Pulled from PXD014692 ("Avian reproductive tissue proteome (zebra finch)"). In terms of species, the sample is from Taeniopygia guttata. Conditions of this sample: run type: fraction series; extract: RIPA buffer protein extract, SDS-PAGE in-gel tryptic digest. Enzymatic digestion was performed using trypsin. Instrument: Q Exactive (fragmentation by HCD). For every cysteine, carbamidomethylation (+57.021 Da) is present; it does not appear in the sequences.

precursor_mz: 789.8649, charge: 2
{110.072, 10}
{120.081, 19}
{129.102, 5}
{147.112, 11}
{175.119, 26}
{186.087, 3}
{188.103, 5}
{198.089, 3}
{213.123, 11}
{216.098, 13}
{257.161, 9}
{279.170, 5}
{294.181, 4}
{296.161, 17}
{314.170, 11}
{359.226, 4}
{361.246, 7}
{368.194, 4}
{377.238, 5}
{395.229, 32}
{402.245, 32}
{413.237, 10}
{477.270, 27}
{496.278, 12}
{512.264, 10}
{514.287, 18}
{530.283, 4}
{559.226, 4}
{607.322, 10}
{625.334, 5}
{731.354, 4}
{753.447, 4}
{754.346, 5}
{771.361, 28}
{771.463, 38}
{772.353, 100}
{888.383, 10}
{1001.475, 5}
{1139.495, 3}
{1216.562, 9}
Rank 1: NTFSQLSELHCDK (confidence 99%)
Mods: only the fixed ones | Chemical formula: C66H103N19O24S | Calculated monoisotopic mass: 1577.7144 Da | Precursor mass error: +0.5 ppm | Intensity explained: 18% | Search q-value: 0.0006 | Observed mass: 1577.715 Da | Residues whose order the peaks leave open: N1-T2, S4-Q5, S7-L9, H10-D12
Marked peaks:
{110.072, 10} [immonium H]
{120.081, 19} [immonium F]
{129.102, 5} [y1-H2O]
{147.112, 11} [y1]
{175.119, 26} [unknown]
{186.087, 3} [unknown]
{188.103, 5} [a2]
{198.089, 3} [b2-H2O]
{213.123, 11} [unknown]
{216.098, 13} [b2]
{257.161, 9} [unknown]
{279.170, 5} [unknown]
{294.181, 4} [unknown]
{296.161, 17} [unknown]
{314.170, 11} [unknown]
{359.226, 4} [unknown]
{361.246, 7} [unknown]
{368.194, 4} [unknown]
{377.238, 5} [unknown]
{395.229, 32} [unknown]
{402.245, 32} [unknown]
{413.237, 10} [unknown]
{477.270, 27} [unknown]
{496.278, 12} [unknown]
{512.264, 10} [unknown]
{514.287, 18} [unknown]
{530.283, 4} [unknown]
{559.226, 4} [y4]
{607.322, 10} [unknown]
{625.334, 5} [unknown]
{731.354, 4} [unknown]
{753.447, 4} [unknown]
{754.346, 5} [unknown]
{771.361, 28} [unknown]
{771.463, 38} [unknown]
{772.353, 100} [unknown]
{888.383, 10} [y7]
{1001.475, 5} [y8]
{1139.495, 3} [unknown]
{1216.562, 9} [y10]